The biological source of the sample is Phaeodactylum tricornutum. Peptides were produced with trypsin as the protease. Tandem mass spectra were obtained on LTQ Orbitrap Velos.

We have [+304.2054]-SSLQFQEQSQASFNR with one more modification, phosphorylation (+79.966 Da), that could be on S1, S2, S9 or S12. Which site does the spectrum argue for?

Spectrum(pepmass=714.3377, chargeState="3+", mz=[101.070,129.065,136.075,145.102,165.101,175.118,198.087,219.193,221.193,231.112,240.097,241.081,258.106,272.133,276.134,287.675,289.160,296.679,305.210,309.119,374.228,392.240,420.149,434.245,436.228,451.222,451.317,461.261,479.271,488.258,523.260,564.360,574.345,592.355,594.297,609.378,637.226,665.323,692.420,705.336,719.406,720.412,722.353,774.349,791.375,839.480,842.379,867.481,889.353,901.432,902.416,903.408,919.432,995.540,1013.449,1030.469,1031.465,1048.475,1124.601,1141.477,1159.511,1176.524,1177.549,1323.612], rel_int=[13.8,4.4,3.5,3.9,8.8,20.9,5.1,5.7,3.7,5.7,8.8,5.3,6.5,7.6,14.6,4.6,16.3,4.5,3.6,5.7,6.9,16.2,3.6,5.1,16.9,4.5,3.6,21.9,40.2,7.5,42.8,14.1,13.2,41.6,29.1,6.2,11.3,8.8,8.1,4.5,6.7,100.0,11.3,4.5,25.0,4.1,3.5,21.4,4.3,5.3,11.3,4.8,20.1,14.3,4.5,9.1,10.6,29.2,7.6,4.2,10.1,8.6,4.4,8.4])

Modification site S9, peptide [+304.2054]-SSLQFQEQS[+79.9663]QASFNR. y4 at 523.260, y5 at 594.297 and y6 at 722.353 can be matched with the modification on S9, but not with it on S12. b2 at 479.271, b3 at 592.355 and b4 at 720.412 can be matched with the modification on S9, but not with it on S2. Looking at b2 at 479.271, b3 at 592.355 and b4 at 720.412, the match is with S9, not with S1.

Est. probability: 99%
Ion assignments:
| m/z | ion |
|---|---|
| 101.07 | Imm-Q |
| 175.12 | y1 |
| 240.10 | internal QE-H2O |
| 258.11 | internal QE |
| 272.13 | y2-NH3 |
| 276.13 | internal QF |
| 289.16 | y2 |
| 305.21 | intact tag |
| 392.24 | b1 |
| 436.23 | y3 |
| 461.26 | b2-H2O |
| 479.27 | b2 |
| 523.26 | y4 |
| 564.36 | a3 |
| 574.35 | b3-H2O |
| 592.36 | b3 |
| 594.30 | y5 |
| 692.42 | a4 |
| 705.34 | y6-NH3 |
| 720.41 | b4 |
| 722.35 | y6 |
| 791.38 | y7-H3PO4 |
| 867.48 | b5 |
| 889.35 | y7 |
| 919.43 | y8-H3PO4 |
| 995.54 | b6 |
| 1048.48 | y9-H3PO4 |
| 1176.52 | y10-H3PO4 |
| 1323.61 | y11-H3PO4 |